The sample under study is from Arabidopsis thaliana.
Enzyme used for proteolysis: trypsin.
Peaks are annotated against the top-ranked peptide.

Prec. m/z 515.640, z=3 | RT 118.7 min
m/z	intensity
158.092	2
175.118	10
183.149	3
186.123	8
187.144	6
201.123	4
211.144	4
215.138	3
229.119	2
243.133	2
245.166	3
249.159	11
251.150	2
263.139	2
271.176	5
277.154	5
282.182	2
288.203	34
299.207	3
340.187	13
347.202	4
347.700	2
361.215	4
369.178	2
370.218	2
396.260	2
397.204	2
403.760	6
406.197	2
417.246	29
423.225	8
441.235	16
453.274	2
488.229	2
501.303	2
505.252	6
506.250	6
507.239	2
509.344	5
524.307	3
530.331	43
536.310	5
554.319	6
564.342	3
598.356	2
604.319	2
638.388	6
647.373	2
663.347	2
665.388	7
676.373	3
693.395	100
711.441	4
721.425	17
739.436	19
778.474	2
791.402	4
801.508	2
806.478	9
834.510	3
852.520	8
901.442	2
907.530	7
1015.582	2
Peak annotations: 175.118 [y1 +R], 288.203 [y2 +I], 417.246 [y3 +E], 530.331 [y4 +L], 693.395 [y5 +Y], 347.202 [y5²⁺], 806.478 [y6 +I], 907.530 [y7 +T], 186.123 [b1 +(+57.02)-K], 299.207 [b2 +L], 396.260 [b3 +P], 509.344 [b4 +L], 638.388 [b5 +E], 739.436 [b6 +T], 370.218 [b6²⁺], 852.520 [b7 +I], 1015.582 [b8 +Y], 158.092 [y1-NH3], 271.176 [y2-NH3], 676.373 [y5-NH3], 282.182 [b2-NH3], 721.425 [b6-H2O], 361.215 [b6-H2O²⁺], 834.510 [b7-H2O], 711.441 [a6], 183.149 [int. LP-CO], 187.144 [int. TI-CO], 211.144 [int. LP], 215.138 [int. TI], 243.133 [int. LE], 249.159 [int. IY-CO], 277.154 [int. IY], 340.187 [int. PLE], 406.197 [int. YLE], 441.235 [int. PLET], 453.274 [int. LPLE], 554.319 [int. PLETI]
Best match: (+57.02)-KLPLETIYLEIR
Est. probability: 75%
Alternatives: K(+57.02)LPLETIYLEIR - 10%
These differ only in where the modification sits.